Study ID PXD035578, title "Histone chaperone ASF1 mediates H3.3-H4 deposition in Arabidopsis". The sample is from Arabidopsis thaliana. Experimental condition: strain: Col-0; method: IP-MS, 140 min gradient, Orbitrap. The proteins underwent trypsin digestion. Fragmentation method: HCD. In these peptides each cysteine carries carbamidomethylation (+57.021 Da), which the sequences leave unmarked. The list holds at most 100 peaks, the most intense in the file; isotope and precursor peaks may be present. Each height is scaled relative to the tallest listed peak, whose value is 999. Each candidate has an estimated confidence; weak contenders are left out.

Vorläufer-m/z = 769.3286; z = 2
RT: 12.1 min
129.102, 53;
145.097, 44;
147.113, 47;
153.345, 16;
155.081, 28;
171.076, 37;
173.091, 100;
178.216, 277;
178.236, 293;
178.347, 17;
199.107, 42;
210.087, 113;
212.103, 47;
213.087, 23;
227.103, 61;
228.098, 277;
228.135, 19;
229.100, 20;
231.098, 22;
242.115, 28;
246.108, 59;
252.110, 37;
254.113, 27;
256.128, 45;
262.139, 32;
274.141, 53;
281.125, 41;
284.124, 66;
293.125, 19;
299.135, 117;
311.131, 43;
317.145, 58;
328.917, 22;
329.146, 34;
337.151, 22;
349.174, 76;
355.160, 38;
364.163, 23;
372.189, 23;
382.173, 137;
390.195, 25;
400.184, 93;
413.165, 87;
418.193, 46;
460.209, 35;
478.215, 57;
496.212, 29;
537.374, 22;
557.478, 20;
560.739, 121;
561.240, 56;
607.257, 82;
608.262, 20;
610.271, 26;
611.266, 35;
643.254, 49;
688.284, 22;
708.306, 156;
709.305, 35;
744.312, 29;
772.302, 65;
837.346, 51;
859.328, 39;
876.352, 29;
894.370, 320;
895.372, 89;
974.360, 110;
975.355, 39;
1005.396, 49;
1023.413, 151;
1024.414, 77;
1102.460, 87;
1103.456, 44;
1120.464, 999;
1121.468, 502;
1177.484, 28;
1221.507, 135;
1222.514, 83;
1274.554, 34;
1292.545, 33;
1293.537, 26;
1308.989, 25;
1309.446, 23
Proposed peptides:
1. GSTATPEGETEESDK | 99%
Modifications: none
Theoretical neutral mass: 1536.6427 Da
Intensity explained: 72%
Bond coverage: 12 of 14
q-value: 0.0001
Marked peaks: [(147.113, "y1"), (262.139, "y2"), (349.174, "y3"), (478.215, "y4"), (607.257, "y5"), (708.306, "y6"), (837.346, "y7"), (894.370, "y8"), (1023.413, "y9"), (1120.464, "y10"), (560.739, "y10++"), (1221.507, "y11"), (611.266, "y11++"), (1292.545, "y12"), (246.108, "b3"), (317.145, "b4"), (418.193, "b5"), (129.102, "y1-H2O"), (460.209, "y4-H2O"), (876.352, "y8-H2O"), (1005.396, "y9-H2O"), (1102.460, "y10-H2O"), (228.098, "b3-H2O"), (299.135, "b4-H2O"), (400.184, "b5-H2O"), (145.097, "internal TA-CO"), (155.081, "internal TA-H2O"), (173.091, "internal TA"), (199.107, "internal TP"), (213.087, "internal ET-H2O"), (227.103, "internal PE"), (231.098, "internal ET"), (256.128, "internal TAT-H2O"), (274.141, "internal TAT"), (284.124, "internal PEG"), (413.165, "internal PEGE"), (643.254, "internal PEGETE"), (229.100, "b3-H2O M+1"), (561.240, "y10++ M+1"), (608.262, "y5 M+1"), (709.305, "y6 M+1"), (895.372, "y8 M+1"), (1024.414, "y9 M+1"), (1103.456, "y10-H2O M+1"), (1121.468, "y10 M+1"), (1222.514, "y11 M+1")]